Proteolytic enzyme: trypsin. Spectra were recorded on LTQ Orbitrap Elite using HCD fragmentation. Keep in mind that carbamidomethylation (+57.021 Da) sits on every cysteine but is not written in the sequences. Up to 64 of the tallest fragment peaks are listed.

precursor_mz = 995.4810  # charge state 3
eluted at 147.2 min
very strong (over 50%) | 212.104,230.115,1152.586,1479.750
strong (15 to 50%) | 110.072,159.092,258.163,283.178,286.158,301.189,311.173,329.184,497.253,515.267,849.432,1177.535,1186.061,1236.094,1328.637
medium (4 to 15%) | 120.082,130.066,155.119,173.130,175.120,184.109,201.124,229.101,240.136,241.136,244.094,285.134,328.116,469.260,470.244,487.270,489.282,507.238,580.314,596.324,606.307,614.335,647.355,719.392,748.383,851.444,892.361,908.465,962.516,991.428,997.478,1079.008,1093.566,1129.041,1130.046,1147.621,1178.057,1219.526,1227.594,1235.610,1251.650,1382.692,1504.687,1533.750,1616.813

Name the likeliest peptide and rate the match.
AGTVWVNTYNDFHPMVPFGGFSASGIGR
Conf.: 99%

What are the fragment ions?
imm H 110.072
imm F 120.082
imm W 159.092
int(TV-CO) 173.130
y1 175.120
int(TV) 201.124
b3-H2O 212.104
int(PM) 229.101
b3 230.115
int(VW-CO) 258.163
int(FH) 285.134
int(VW) 286.158
a4 301.189
b4-H2O 311.173
b4 329.184
a5 487.270
y5 489.282
b5-H2O 497.253
b5 515.267
b6-H2O 596.324
b6 614.335
y7 647.355
y9 851.444
y10 908.465
y21++ 1129.041
y12 1152.586
y22-NH3++ 1177.535
y22++ 1186.061
y23++ 1235.610
y13 1251.650
y24++ 1328.637
y14 1382.692
y15 1479.750
y16 1616.813

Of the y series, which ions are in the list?
y1, y5, y7, y9, y10, y12, y13, y14, y15, y16, y21, y22, y23 and y24.